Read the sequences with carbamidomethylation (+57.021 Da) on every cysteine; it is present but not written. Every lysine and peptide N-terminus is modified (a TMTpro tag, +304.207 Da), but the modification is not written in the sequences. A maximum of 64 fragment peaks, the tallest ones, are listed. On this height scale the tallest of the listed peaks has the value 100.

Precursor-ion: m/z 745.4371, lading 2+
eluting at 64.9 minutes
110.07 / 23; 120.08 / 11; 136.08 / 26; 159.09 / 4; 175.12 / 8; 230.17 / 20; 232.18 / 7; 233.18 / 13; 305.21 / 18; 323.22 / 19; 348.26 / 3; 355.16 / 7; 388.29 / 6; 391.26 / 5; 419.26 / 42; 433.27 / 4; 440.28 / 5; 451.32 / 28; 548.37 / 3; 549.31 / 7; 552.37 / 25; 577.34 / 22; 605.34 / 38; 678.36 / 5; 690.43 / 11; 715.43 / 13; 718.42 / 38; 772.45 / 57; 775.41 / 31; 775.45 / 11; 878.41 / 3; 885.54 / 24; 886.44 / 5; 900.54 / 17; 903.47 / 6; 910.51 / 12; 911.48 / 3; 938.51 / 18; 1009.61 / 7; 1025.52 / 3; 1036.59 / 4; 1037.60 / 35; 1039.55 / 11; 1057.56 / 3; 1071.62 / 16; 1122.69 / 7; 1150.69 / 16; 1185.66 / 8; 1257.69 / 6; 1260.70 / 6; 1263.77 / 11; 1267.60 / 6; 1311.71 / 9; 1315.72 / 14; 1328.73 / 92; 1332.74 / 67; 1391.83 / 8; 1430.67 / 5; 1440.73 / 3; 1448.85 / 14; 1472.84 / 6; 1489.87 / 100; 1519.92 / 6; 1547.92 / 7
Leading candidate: NWLGYTK (firm, 99%)
Mods: only the fixed ones; Molecular formula: C58[13C]14H110N12[15N]4O17; Monoisotopic mass: 1488.8586 Da; Mass error: +0.7 ppm; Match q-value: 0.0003; Neutral mass: 1488.860 Da; Stretches of unproven order: none
Fragment ions:
110.07 / 23 (unassigned); 120.08 / 11 (unassigned); 136.08 / 26 (imm(Y)); 159.09 / 4 (imm(W)); 175.12 / 8 (unassigned); 230.17 / 20 (unassigned); 232.18 / 7 (unassigned); 233.18 / 13 (unassigned); 305.21 / 18 (whole tag); 323.22 / 19 (unassigned); 348.26 / 3 (unassigned); 355.16 / 7 (unassigned); 388.29 / 6 (unassigned); 391.26 / 5 (a1); 419.26 / 42 (b1); 433.27 / 4 (unassigned); 440.28 / 5 (unassigned); 451.32 / 28 (y1); 548.37 / 3 (unassigned); 549.31 / 7 (unassigned); 552.37 / 25 (y2); 577.34 / 22 (a2); 605.34 / 38 (b2); 678.36 / 5 (unassigned); 690.43 / 11 (a3); 715.43 / 13 (y3); 718.42 / 38 (b3); 772.45 / 57 (y4); 775.41 / 31 (unassigned); 775.45 / 11 (b4); 878.41 / 3 (unassigned); 885.54 / 24 (y5); 886.44 / 5 (unassigned); 900.54 / 17 (unassigned); 903.47 / 6 (unassigned); 910.51 / 12 (a5); 911.48 / 3 (unassigned); 938.51 / 18 (b5); 1009.61 / 7 (unassigned); 1025.52 / 3 (unassigned); 1036.59 / 4 (unassigned); 1037.60 / 35 (unassigned); 1039.55 / 11 (b6); 1057.56 / 3 (unassigned); 1071.62 / 16 (y6); 1122.69 / 7 (unassigned); 1150.69 / 16 (unassigned); 1185.66 / 8 (unassigned); 1257.69 / 6 (unassigned); 1260.70 / 6 (unassigned); 1263.77 / 11 (unassigned); 1267.60 / 6 (unassigned); 1311.71 / 9 (unassigned); 1315.72 / 14 (unassigned); 1328.73 / 92 (unassigned); 1332.74 / 67 (unassigned); 1391.83 / 8 (unassigned); 1430.67 / 5 (unassigned); 1440.73 / 3 (unassigned); 1448.85 / 14 (unassigned); 1472.84 / 6 (unassigned); 1489.87 / 100 (parent); 1519.92 / 6 (unassigned); 1547.92 / 7 (unassigned)

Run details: The sample originates from Rattus norvegicus. Sample details: material: hippocampus; time: aged (70 weeks old at start); tmt mix: ethanol gavage and water gavage rats; fraction: 20. Enzyme: trypsin. Instrument: Q Exactive HF.